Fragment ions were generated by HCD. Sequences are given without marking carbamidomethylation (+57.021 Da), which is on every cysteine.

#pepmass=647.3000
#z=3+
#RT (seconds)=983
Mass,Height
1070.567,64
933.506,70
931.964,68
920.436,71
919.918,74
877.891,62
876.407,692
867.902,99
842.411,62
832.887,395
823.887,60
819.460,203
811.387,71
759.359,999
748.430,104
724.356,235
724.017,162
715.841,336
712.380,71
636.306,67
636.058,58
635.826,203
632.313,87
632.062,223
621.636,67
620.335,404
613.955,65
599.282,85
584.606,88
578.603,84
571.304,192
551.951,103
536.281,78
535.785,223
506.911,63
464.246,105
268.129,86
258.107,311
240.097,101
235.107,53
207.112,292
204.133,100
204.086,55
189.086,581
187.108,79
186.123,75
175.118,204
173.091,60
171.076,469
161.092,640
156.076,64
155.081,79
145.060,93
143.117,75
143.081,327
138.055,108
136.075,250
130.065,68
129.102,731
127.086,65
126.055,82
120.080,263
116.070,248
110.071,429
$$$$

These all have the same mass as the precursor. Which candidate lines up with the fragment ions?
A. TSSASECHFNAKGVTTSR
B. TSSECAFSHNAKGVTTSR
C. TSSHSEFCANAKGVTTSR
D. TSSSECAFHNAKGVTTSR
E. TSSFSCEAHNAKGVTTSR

Option E.

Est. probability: 0.99
Peak assignments: imm H = 110.071, imm F = 120.080, a2 = 161.092, b2-18 = 171.076, y1 = 175.118, int. KG = 186.123, b2 = 189.086, int. SF-28 = 207.112, int. SF = 235.107, b3-18 = 258.107, y4 = 464.246, y10(2+) = 535.785, y11(2+) = 571.304, y16(3+) = 584.606, y6 = 620.335, y12(2+) = 635.826, y13(2+) = 715.841, y7 = 748.430, y14(2+) = 759.359, y8 = 819.460, y15-18(2+) = 823.887, y15(2+) = 832.887, y16-17(2+) = 867.902, y16(2+) = 876.407, y17(2+) = 919.918, y9 = 933.506, y10 = 1070.567